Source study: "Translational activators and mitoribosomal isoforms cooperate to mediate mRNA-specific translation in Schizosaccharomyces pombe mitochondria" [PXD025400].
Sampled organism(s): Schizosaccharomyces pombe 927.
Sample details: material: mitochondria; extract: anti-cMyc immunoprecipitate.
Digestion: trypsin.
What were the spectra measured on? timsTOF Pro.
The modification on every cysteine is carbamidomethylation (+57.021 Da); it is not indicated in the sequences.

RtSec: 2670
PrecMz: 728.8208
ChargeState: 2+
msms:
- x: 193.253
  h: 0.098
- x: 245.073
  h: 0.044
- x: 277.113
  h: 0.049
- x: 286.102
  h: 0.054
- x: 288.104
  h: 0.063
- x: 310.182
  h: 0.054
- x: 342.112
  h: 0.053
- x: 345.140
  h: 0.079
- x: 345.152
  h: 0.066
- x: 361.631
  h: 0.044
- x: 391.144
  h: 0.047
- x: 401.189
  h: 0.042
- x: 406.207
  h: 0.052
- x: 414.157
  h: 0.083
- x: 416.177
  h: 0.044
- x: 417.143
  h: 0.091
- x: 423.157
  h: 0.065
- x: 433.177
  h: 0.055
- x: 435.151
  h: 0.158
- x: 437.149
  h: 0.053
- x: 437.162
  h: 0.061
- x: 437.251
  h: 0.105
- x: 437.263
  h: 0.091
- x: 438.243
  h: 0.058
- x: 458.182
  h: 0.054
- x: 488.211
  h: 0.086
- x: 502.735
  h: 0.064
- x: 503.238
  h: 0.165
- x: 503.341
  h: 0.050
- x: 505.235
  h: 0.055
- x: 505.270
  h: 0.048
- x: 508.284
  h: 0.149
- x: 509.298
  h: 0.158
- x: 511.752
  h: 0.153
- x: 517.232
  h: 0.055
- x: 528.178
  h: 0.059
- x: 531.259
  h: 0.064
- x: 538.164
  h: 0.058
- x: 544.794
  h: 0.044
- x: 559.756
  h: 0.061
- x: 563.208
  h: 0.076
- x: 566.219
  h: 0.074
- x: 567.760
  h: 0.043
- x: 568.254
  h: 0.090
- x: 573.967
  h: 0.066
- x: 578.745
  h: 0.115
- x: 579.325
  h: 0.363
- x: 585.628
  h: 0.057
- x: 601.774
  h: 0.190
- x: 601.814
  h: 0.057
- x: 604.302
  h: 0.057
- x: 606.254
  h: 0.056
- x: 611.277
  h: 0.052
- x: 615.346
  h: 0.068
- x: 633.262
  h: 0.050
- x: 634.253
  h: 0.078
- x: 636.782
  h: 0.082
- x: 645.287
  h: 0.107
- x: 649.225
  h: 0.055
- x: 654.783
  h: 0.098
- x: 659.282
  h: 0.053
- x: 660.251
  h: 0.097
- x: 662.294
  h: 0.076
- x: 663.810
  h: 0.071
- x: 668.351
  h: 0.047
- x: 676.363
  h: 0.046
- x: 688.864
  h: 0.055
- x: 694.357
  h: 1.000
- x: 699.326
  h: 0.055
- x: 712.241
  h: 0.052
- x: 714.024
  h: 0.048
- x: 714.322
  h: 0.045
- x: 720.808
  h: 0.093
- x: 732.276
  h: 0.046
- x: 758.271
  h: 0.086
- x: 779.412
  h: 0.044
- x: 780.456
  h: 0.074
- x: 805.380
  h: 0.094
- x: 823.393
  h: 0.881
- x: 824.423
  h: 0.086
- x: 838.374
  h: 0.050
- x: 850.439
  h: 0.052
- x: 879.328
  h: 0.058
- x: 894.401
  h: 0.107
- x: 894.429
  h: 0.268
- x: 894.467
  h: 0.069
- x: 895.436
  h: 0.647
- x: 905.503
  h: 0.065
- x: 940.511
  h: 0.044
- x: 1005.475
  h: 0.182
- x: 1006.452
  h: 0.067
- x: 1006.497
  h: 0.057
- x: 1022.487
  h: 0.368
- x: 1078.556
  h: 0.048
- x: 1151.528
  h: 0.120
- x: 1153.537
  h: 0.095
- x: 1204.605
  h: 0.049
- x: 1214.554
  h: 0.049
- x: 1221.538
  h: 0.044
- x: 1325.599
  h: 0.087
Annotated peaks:
- 437.251: y3+
- 508.284: y4+
- 579.325: y5+
- 694.357: y6+
- 823.393: y7+
- 894.429: y8+
- 1022.487: y9+
- 511.752: y9++
- 1151.528: y10+
- 1325.599: y12+
- 435.151: b4+
- 563.208: b5+
- 634.253: b6+
- 805.380: y7-H2O+
- 1005.475: y9-NH3+
- 502.735: y9-H2O++
- 503.238: y9-NH3++
- 567.760: y10-NH3++
- 1221.538: y11-NH3+
- 611.277: y11-NH3++
- 654.783: y12-NH3++
- 288.104: b3-H2O+
- 417.143: b4-H2O+
- 606.254: a6+
- 345.140: int. SEQ
- 416.177: int. SEQA
Best match: MSSEQAEDAAYVR, 0.99
Precursor mass error: -2.0 ppm
Intensity explained: 47%
Cleavages seen: 9 of 12
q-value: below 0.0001
Protein's organism: Schizosaccharomyces pombe
Observed mass: 1455.627 Da